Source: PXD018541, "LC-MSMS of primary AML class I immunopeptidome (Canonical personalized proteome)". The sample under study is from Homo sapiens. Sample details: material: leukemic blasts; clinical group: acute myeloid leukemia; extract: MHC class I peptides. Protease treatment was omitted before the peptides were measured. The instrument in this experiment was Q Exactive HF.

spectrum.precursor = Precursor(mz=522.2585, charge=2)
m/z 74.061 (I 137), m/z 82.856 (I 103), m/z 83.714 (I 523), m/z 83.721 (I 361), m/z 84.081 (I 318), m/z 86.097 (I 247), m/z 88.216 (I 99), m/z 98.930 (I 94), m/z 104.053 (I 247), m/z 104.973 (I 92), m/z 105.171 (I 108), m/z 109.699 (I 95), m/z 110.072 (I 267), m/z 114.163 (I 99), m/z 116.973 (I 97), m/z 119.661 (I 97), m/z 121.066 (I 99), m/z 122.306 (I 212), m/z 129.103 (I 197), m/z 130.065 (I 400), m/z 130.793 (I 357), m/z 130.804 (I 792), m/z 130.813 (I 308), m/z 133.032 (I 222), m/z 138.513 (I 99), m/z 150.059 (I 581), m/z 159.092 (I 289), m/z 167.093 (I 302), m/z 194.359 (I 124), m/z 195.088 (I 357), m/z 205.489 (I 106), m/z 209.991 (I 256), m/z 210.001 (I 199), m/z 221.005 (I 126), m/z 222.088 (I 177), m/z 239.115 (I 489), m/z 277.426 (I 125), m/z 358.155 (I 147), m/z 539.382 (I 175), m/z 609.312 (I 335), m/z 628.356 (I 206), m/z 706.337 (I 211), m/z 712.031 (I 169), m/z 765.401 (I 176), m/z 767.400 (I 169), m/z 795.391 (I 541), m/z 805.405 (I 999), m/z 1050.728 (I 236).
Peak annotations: 150.059 y(1) +M | 706.337 y(5) | 805.405 y(6) +V | 239.115 b(2) +TH | 609.312 b(5) +VRD | 795.391 b(6) +W | 74.061 a(1) | 767.400 a(6) | 104.053 immonium M | 110.072 immonium H | 159.092 immonium W
Sequence: THVRDWVM
Reliability: 99%
Elemental formula: C46H70N14O12S | Precursor mass error: +0.6 ppm | Intensity explained: 35% | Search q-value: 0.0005 | Protein: Protein C-ets-1 (ETS1, P14921) | Organism: Homo sapiens | Precursor neutral mass: 1042.502 Da | Stretches of unproven order: T1-H2, R4-D5